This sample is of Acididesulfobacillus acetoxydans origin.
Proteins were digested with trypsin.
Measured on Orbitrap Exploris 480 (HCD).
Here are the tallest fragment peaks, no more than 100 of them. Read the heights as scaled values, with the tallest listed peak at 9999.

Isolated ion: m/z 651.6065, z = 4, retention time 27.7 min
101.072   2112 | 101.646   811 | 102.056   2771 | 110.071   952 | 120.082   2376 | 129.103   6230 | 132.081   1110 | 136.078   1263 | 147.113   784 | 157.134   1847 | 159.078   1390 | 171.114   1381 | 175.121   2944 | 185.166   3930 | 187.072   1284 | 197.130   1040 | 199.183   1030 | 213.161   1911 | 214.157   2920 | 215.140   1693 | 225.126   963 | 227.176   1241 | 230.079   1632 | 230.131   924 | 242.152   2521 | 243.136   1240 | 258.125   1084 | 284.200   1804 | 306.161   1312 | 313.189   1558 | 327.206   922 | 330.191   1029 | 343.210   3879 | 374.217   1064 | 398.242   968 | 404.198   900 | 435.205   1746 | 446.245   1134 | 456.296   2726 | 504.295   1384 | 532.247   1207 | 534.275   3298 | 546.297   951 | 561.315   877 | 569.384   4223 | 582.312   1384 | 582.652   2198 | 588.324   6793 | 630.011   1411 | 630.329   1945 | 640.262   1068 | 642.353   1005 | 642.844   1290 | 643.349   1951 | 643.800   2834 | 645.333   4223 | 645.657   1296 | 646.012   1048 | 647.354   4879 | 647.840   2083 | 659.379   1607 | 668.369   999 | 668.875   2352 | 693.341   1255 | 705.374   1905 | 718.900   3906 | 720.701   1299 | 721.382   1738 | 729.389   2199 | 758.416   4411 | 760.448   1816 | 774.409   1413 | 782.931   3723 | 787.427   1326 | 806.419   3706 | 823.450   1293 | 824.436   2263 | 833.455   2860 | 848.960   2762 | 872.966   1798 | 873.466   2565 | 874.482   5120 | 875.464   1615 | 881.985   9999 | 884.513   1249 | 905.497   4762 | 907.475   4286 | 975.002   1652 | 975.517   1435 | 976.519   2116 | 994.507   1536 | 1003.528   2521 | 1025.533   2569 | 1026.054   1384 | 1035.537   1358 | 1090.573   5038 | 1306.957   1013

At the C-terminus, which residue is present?
That is arginine (R).

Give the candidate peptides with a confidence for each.
QIALQTGEPTQTTLDKAIEAYRR
P(correct): 0.99
Could also be: none in contention

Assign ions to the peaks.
[(175.121, "y1"), (561.315, "y9++"), (668.369, "y11++"), (718.900, "y12++"), (782.931, "y13++"), (833.455, "y14++"), (881.985, "y15++"), (588.324, "y15+++"), (975.002, "y17++"), (1025.533, "y18++"), (242.152, "b2"), (313.189, "b3"), (659.379, "y11-H2O++"), (774.409, "y13-NH3++"), (824.436, "y14-H2O++"), (872.966, "y15-H2O++"), (873.466, "y15-NH3++"), (225.126, "b2-NH3"), (823.450, "b8-H2O"), (101.072, "a1"), (214.157, "a2"), (647.354, "p-NH3++++"), (642.353, "PTQTTL internal"), (102.056, "E immonium"), (136.078, "Y immonium")]
Likely interfering peptide: LVNAFILQGDGR [z=2] - b2 213.161, b3 327.206, b4 398.242, y5 532.247, y6 645.333, y7 758.416, y10 1090.573